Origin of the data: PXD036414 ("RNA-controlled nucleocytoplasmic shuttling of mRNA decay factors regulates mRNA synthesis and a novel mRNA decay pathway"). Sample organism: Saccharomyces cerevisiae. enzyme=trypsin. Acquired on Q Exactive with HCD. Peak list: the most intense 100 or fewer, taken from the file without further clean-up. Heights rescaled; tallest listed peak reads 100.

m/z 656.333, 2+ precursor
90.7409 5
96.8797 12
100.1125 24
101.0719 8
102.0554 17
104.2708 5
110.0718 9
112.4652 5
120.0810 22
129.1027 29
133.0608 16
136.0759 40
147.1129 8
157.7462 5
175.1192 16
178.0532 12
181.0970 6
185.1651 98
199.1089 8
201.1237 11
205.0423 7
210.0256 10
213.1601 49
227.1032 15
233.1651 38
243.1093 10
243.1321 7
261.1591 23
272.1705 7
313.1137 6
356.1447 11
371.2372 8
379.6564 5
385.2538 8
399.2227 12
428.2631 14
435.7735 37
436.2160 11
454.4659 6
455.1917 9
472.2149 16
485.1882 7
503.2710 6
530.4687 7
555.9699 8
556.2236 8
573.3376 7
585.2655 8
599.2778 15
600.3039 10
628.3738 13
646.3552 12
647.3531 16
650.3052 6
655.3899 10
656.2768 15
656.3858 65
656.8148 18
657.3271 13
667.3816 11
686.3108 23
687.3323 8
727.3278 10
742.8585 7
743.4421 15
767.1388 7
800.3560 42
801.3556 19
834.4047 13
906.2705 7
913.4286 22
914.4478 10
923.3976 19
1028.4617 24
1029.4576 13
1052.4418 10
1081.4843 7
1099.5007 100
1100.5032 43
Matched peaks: 175.1192 = y1 +R; 436.2160 = y4 +SSS; 599.2778 = y5 +Y; 686.3108 = y6 +S; 800.3560 = y7 +N; 913.4286 = y8 +L; 1028.4617 = y9 +D; 1099.5007 = y10 +A; 213.1601 = b2 +LV; 399.2227 = b4 +AD; 1081.4843 = y10-H2O; 185.1651 = a2; 136.0759 = immonium Y; 801.3556 = y7 13C; 1029.4576 = y9 13C; 1100.5032 = y10 13C
Possible sequences:
* LVADLNSYSSSR | 99%
Modifications: none
Molecular formula: C55H90N16O21
Explained intensity: 40%
Cleavages seen: 8 of 11
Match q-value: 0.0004
Protein: U3 small nucleolar RNA-associated protein 20 (UTP20, P35194)
Protein positions: 1304-1315
Organism: Saccharomyces cerevisiae
Residues the ladder does not order: L1-V2